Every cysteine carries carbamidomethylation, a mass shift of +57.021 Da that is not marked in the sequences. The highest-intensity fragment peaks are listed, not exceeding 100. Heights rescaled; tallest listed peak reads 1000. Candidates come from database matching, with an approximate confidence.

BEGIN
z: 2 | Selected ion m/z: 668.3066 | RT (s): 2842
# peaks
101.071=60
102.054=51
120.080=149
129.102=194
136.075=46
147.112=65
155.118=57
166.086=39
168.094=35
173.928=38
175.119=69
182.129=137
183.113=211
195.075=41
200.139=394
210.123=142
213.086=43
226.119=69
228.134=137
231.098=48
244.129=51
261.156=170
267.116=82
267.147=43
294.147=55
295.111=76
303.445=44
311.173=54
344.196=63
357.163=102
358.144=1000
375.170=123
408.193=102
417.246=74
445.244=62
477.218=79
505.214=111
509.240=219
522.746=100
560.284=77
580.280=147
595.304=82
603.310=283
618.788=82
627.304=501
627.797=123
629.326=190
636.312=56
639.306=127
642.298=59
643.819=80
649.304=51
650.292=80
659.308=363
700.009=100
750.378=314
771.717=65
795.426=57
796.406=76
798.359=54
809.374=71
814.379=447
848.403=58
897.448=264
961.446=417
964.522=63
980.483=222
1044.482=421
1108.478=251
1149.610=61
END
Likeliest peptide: QVM[Oxidation]FFSATM[Oxidation]NK
How sure: firm
Mods: oxidation on M3 and oxidation on M9
Formula: C58H90N14O18S2
Calculated monoisotopic mass: 1334.5999 Da
Precursor error: -0.9 ppm
Bond coverage: 8 of 10
Taxon: Toxoplasma gondii
Measured neutral mass: 1334.599 Da
Stretches of unproven order: Q1-V2, F5-S6
Labelled peaks: 101.071 is a1; 120.080 is imm(F); 129.102 is y1-H2O; 147.112 is y1; 200.139 is a2; 210.123 is b2-H2O; 228.134 is b2; 244.129 is y2-NH3; 261.156 is y2; 267.116 is int. M[Oxidation]F-CO; 295.111 is int. M[Oxidation]F; 311.173 is b3-CH4SO; 344.196 is y3-CH4SO; 357.163 is b3-H2O; 358.144 is b3-NH3; 375.170 is b3; 408.193 is y3; 445.244 is y4-CH4SO; 505.214 is b4-NH3; 509.240 is y4; 580.280 is y5; 603.310 is y6-CH4SO; 636.312 is prec-CH4SO 2+; 649.304 is y6-H2O; 650.292 is y6-NH3; 659.308 is prec-H2O 2+; 750.378 is y7-CH4SO; 809.374 is b7-H2O; 814.379 is y7; 897.448 is y8-CH4SO; 961.446 is y8; 1044.482 is y9-CH4SO; 1108.478 is y9

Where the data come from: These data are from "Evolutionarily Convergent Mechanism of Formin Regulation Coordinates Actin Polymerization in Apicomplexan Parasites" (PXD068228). Species sampled: Toxoplasma gondii ME49. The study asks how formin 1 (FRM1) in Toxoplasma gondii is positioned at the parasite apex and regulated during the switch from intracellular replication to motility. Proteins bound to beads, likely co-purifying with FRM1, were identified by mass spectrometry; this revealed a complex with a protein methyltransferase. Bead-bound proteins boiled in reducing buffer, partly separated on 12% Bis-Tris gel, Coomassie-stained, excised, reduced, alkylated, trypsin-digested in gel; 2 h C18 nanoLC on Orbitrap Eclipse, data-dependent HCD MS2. The sample: strain: ME49; extract: in-gel tryptic digest. Proteins were cut into peptides with trypsin. Instrument of acquisition: Orbitrap Eclipse.